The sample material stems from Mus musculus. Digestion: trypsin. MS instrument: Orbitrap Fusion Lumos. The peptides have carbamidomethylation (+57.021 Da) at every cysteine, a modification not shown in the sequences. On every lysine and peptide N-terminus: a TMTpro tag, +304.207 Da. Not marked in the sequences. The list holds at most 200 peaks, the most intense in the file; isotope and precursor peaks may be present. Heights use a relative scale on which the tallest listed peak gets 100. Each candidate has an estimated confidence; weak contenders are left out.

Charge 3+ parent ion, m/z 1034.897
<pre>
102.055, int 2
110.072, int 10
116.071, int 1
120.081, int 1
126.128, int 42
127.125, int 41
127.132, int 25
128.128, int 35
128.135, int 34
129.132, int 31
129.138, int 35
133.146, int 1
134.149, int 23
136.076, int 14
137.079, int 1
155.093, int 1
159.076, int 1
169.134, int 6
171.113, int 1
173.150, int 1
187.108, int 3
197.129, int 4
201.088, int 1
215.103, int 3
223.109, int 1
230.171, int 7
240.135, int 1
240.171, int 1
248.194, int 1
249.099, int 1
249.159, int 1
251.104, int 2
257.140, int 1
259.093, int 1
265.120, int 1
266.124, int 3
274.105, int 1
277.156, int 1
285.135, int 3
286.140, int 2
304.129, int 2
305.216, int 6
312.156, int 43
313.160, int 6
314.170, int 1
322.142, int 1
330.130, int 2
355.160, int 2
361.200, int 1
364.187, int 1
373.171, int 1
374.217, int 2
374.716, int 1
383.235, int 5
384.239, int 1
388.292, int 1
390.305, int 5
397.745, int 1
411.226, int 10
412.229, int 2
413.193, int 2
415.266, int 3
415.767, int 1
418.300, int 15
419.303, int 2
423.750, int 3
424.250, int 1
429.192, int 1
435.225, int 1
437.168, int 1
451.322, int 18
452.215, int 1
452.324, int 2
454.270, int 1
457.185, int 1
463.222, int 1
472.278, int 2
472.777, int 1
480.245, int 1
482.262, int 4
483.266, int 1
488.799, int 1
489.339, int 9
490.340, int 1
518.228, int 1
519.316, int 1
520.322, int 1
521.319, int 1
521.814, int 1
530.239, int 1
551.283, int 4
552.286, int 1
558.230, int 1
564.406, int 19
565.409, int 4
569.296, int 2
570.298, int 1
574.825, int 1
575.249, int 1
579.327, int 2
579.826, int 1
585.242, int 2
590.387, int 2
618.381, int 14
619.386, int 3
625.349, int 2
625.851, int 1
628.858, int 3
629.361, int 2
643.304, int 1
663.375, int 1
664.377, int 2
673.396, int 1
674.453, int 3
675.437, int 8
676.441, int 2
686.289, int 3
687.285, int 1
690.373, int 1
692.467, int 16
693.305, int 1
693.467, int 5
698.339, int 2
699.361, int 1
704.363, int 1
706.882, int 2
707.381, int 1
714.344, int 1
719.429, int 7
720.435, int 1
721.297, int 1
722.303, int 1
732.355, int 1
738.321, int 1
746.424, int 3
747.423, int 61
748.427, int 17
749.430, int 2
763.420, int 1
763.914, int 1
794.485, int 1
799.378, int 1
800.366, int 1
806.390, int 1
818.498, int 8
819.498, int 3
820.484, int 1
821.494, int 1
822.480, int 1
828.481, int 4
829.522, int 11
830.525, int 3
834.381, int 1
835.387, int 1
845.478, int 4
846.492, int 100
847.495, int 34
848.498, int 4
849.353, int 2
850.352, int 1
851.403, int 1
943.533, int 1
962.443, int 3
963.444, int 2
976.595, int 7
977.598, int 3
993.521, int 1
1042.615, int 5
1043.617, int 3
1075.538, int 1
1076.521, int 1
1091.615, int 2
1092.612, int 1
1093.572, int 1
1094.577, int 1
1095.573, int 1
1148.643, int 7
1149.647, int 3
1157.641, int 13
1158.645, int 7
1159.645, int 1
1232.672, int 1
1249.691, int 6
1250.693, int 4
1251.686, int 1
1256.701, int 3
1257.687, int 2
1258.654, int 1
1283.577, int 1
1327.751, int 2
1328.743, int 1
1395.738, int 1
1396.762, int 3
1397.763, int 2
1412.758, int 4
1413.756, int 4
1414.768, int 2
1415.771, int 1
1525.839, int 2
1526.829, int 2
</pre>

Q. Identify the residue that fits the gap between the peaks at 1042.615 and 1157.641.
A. The peaks are 115.026 apart, matching aspartate (D) with residue mass 115.027.

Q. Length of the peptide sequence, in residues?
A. It has 22 residues.

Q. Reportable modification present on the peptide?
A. Modifications to report: none.

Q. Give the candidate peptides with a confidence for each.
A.
1. LAEEVPVDVASYLYTGDFHQLK, 99%

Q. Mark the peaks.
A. 102.055 (immonium E); 110.072 (immonium H); 120.081 (immonium F); 126.128 (reporter); 127.125 (reporter); 127.132 (reporter); 128.128 (reporter); 128.135 (reporter); 129.132 (reporter); 129.138 (reporter); 133.146 (reporter); 134.149 (reporter); 136.076 (immonium Y); 137.079 (immonium Y M+1); 159.076 (int. AS); 169.134 (int. VP-CO); 171.113 (int. VA); 187.108 (int. VD-CO); 197.129 (int. VP); 201.088 (int. AE); 215.103 (int. VD); 223.109 (int. SY-CO); 249.159 (int. YL-CO); 251.104 (int. SY); 257.140 (int. FH-CO); 259.093 (int. EE); 265.120 (int. YT); 266.124 (int. HQ); 274.105 (int. TGD); 277.156 (int. YL); 285.135 (int. FH); 286.140 (int. DVA); 304.129 (int. ASY-H2O); 305.216 (tag ion); 312.156 (int. PVD); 313.160 (int. PVD M+1); 314.170 (int. VDV); 322.142 (int. ASY); 330.130 (int. AEE); 364.187 (int. SYL); 373.171 (int. DVAS); 390.305 (a1); 411.226 (int. VPVD); 412.229 (int. VPVD M+1); 413.193 (int. FHQ); 415.266 (y4++); 415.767 (y4++ M+1); 418.300 (b1); 419.303 (b1 M+1); 435.225 (int. ASYL); 437.168 (int. YTGD); 451.322 (y1); 452.324 (y1 M+1); 457.185 (int. GDFH); 482.262 (int. PVDVA); 483.266 (int. PVDVA M+1); 488.799 (y5++); 489.339 (b2); 490.340 (b2 M+1); 564.406 (y2); 565.409 (y2 M+1); 569.296 (int. PVDVAS); 570.298 (int. PVDVAS M+1); 574.825 (y7++); 590.387 (a3); 618.381 (b3); 619.386 (b3 M+1); 625.349 (y8++); 625.851 (y8++ M+1); 674.453 (y3-H2O); 675.437 (y3-NH3); 676.441 (y3-NH3 M+1); 692.467 (y3); 693.467 (y3 M+1); 706.882 (y9++); 707.381 (y9++ M+1); 719.429 (a4); 720.435 (a4 M+1); 747.423 (b4); 748.427 (b4 M+1); 749.430 (b4 M+2); 763.420 (y10++); 818.498 (a5); 819.498 (a5 M+1); 828.481 (b5-H2O); 829.522 (y4); 830.525 (y4 M+1); 846.492 (b5); 847.495 (b5 M+1); 848.498 (b5 M+2); 976.595 (y5); 977.598 (y5 M+1); 1042.615 (b7); 1043.617 (b7 M+1); 1091.615 (y6); 1092.612 (y6 M+1); 1148.643 (y7); 1149.647 (y7 M+1); 1157.641 (b8); 1158.645 (b8 M+1); 1159.645 (b8 M+2); 1232.672 (y8-NH3); 1249.691 (y8); 1250.693 (y8 M+1); 1251.686 (y8 M+2); 1256.701 (b9); 1327.751 (b10); 1328.743 (b10 M+1); 1395.738 (y9-NH3); 1396.762 (b11-H2O); 1397.763 (b11-H2O M+1); 1412.758 (y9); 1413.756 (y9 M+1); 1414.768 (y9 M+2); 1415.771 (y9 M+3); 1525.839 (y10)

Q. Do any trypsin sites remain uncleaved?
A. Missed cleavages: none.

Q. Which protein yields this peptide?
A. Metabotropic glycine receptor (Gpr158, Q8C419), residues 74 to 95.